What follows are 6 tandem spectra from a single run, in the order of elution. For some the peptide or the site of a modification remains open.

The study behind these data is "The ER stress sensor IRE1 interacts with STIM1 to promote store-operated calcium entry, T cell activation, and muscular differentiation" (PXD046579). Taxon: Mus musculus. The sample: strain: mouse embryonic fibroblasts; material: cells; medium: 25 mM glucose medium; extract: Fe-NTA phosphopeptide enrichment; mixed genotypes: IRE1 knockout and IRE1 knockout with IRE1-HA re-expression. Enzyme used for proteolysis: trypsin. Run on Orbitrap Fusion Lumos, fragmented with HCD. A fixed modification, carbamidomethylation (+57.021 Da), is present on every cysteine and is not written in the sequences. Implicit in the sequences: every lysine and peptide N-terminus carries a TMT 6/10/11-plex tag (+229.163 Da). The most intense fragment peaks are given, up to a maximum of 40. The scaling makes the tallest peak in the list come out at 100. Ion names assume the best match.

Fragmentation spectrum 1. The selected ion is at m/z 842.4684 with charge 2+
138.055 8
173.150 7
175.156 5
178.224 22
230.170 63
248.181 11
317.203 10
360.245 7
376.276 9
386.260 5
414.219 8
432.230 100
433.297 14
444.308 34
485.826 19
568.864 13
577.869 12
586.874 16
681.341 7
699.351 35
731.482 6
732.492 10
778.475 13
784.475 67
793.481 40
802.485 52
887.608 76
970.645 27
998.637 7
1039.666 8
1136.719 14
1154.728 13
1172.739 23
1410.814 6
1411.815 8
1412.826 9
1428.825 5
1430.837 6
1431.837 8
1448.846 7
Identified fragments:
376.276	y(1) +K
433.297	y(2) +G
887.608	y(4) +PK
444.308	y(4)(2+)
317.203	b(1) +S
432.230	b(2) +D
970.645	y(5)-98
485.826	y(5)-98(2+)
1154.728	y(7)-98
577.869	y(7)-98(2+)
414.219	b(2)-18
699.351	b(5)-98
793.481	precursor-98(2+)
230.170	tag ion
Candidates:
  SDPST[Phospho]PKGK (99%)

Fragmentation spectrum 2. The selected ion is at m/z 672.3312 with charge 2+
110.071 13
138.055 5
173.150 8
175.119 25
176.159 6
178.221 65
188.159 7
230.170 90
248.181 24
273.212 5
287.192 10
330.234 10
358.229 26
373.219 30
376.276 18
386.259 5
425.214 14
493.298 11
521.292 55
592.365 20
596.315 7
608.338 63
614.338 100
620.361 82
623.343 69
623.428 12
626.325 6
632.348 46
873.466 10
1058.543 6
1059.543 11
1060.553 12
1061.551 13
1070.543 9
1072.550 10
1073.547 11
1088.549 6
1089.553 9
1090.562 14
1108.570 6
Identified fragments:
175.119	y(1) +R
373.219	y(3) +PT
287.192	b(1) +G
358.229	b(2) +A
521.292	b(3) +Y
620.361	b(4) +V
626.325	y(6)-98
873.466	b(7)-98
330.234	a(2)
493.298	a(3)
592.365	a(4)
623.343	precursor-98(2+)
230.170	tag ion
Candidates:
  GAYVPSS[Phospho]PTR (75%)
  GAYVPS[Phospho]SPTR (20%)

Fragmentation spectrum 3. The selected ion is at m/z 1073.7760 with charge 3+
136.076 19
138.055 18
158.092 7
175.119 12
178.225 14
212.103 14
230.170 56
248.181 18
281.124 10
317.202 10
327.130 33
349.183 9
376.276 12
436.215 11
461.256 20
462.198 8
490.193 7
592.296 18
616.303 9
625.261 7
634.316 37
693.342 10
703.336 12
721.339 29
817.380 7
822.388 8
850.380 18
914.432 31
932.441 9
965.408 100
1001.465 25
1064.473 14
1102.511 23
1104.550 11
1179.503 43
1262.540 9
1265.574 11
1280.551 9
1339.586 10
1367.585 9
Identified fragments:
175.119	y(1) +R
349.183	y(3) +SS
436.215	y(4) +S
634.316	y(6) +PT
317.202	b(1) +S
461.256	b(3) +GS
592.296	b(4) +M
721.339	b(5) +E
850.380	b(6) +E
965.408	b(7) +D
1064.473	b(8) +V
1179.503	b(9) +D
1280.551	b(10) +T
1367.585	b(11) +S
158.092	y(1)-17
616.303	y(6)-18
817.380	y(8)-98
914.432	y(9)-98
1001.465	y(10)-98
1102.511	y(11)-98
1265.574	y(12)-98
1262.540	b(10)-18
693.342	a(5)
822.388	a(6)
1339.586	a(11)
212.103	int. PN
327.130	int. PGGD
490.193	int. PGGDY
136.076	Y immonium
230.170	tag ion
Candidates:
  SGSMEEDVDTSPGGDYYTSPNS[Phospho]PTSSSR (99%)

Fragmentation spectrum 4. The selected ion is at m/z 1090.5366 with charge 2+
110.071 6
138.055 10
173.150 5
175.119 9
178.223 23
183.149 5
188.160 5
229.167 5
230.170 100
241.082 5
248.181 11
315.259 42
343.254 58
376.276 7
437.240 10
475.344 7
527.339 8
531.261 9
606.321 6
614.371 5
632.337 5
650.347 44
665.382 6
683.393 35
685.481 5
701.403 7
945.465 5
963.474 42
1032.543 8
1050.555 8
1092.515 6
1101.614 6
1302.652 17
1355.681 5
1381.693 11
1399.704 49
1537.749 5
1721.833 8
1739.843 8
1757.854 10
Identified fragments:
175.119	y(1) +R
650.347	y(6)
963.474	y(9) +PTD
1092.515	y(10) +E
1302.652	y(12) +PL
1399.704	y(13) +P
343.254	b(1) +L
527.339	b(3) +PS
614.371	b(4) +S
632.337	y(6)-18
945.465	y(9)-18
1381.693	y(13)-18
1739.843	y(17)-98
683.393	b(5)-98
315.259	a(1)
437.240	int. PPLE
230.170	tag ion
Candidates:
  LPSSS[Phospho]PPLEPTDTSVTSR (98%)

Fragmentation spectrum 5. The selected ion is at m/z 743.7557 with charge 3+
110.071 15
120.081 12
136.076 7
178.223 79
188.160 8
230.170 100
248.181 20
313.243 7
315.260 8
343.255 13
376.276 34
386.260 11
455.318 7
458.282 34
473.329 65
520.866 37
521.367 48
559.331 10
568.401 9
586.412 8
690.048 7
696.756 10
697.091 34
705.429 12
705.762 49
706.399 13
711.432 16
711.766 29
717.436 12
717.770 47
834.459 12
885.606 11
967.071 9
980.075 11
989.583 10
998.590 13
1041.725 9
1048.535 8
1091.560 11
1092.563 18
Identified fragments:
376.276	y(1) +K
473.329	y(2) +P
586.412	y(3) +L
520.866	y(5)(2+) +PK
343.255	b(1) +L
458.282	b(2) +D
559.331	b(3) +T
706.399	b(4) +F
834.459	b(5) +Q
455.318	y(2)-18
568.401	y(3)-18
1091.560	b(8)-98
315.260	a(1)
120.081	F immonium
230.170	tag ion
521.367	y(5)(2+) 13C
Candidates:
  LDTFQSTS[Phospho]PKLPK (55%)
  LDTFQS[Phospho]TSPKLPK (25%)
  LDTFQST[Phospho]SPKLPK (15%)

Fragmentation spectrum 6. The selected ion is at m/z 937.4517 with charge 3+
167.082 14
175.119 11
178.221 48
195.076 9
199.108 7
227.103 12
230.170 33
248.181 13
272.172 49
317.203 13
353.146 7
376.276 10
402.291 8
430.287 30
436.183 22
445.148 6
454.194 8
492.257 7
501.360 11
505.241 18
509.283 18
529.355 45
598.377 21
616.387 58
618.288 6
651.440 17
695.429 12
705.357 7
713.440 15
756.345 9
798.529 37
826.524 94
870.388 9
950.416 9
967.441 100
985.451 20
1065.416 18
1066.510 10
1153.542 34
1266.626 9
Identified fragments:
175.119	y(1) +R
272.172	y(2) +P
1065.416	y(9)
317.203	b(1) +S
430.287	b(2) +L
529.355	b(3) +V
616.387	b(4) +S
713.440	b(5) +P
826.524	b(6) +I
509.283	y(5)-98
756.345	y(7)-98
870.388	y(8)-98
967.441	y(9)-98
1066.510	y(10)-98
1153.542	y(11)-98
1266.626	y(12)-98
598.377	b(4)-18
695.429	b(5)-18
402.291	a(2)
501.360	a(3)
798.529	a(6)
199.108	int. PT
230.170	tag ion
Candidates:
  SLVSPIPS[Phospho]PTGTISVPNSCPAS[Phospho]PR (90%)
  SLVSPIPSPT[Phospho]GTISVPNSCPAS[Phospho]PR (5%)